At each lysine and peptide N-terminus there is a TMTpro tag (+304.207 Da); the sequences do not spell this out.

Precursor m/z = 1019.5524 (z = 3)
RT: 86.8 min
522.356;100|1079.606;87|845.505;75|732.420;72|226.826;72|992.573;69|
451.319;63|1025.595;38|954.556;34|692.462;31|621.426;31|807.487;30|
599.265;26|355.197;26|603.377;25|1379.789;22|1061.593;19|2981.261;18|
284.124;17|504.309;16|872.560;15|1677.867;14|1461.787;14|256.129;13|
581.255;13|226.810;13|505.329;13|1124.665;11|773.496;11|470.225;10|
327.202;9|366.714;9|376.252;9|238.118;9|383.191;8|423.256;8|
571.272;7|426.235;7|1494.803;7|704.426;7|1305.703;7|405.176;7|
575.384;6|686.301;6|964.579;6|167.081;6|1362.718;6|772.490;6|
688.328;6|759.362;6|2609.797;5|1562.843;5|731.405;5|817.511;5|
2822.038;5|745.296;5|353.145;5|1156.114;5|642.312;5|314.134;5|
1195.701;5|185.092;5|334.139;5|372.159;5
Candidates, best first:
1) AQVEIFSPEGVTDPSAVAFDAVAK, 99%
Backbone bonds with an ion: 21 of 23 | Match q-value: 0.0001 | Source protein: Signal recognition particle receptor FtsY (ftsY, Q6MNR5) | Taxon: Bdellovibrio bacteriovorus | Observed mass: 3055.635 Da | Order not fixed by the main ion series: P8-E9, P14-S15
Annotated peaks: {"internal SP-18": 167.081, "internal SP": 185.092, "internal PSA-18": 238.118, "internal PSA": 256.129, "internal PEG": 284.124, "internal SPE": 314.134, "internal AFD": 334.139, "internal PSAV": 355.197, "b1": 376.252, "internal PEGV": 383.191, "internal AFDA": 405.176, "internal PSAVA": 426.235, "y1": 451.319, "b2": 504.309, "y2-17": 505.329, "y2": 522.356, "a3": 575.384, "internal PEGVTD": 599.265, "b3": 603.377, "y3": 621.426, "y4": 692.462, "a4": 704.426, "b4": 732.420, "y5": 807.487, "a5": 817.511, "b5": 845.505, "y6": 954.556, "a6": 964.579, "b6": 992.573, "y7": 1025.595, "b7-18": 1061.593, "b7": 1079.606, "y8": 1124.665, "y9": 1195.701, "b9": 1305.703, "b10": 1362.718, "y11": 1379.789, "b11": 1461.787, "y12": 1494.803, "b12": 1562.843, "b13": 1677.867}

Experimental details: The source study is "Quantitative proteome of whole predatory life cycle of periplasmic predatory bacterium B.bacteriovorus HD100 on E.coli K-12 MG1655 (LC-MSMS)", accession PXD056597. The material is from Bdellovibrio bacteriovorus HD100. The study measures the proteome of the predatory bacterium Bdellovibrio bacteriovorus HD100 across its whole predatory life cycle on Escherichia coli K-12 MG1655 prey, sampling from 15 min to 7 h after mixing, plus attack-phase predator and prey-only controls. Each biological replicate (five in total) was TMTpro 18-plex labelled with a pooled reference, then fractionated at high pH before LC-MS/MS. Conditions of this sample: strain: HD100 and K-12 MG1655; material: cell pellet; genotype: wild type; medium: Ca/HEPES buffer. Enzymatic digestion was performed using trypsin. The instrument in this experiment was Orbitrap Fusion Lumos.